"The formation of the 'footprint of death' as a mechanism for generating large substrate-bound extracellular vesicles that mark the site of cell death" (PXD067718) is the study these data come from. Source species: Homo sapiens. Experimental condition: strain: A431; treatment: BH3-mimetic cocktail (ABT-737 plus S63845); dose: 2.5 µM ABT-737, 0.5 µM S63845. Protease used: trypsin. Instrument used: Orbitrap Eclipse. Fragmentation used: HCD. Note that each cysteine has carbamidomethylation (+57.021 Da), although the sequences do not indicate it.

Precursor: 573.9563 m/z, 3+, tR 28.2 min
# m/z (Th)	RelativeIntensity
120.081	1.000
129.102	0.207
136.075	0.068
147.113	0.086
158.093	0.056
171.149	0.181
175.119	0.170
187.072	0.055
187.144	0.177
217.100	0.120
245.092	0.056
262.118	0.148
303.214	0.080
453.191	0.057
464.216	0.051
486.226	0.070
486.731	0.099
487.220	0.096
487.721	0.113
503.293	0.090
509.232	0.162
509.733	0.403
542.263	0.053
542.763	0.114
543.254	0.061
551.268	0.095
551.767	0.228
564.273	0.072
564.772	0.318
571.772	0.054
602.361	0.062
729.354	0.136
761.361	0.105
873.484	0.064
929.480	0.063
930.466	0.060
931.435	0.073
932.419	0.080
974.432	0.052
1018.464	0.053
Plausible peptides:
1) VVDSM[Oxidation]DALDKVVQER (prob. 0.60)
Peaks accounted for: 171.15 is a2 | 175.12 is y1 | 761.36 is y13^2+ | 873.48 is y7 | 158.09 is y1-NH3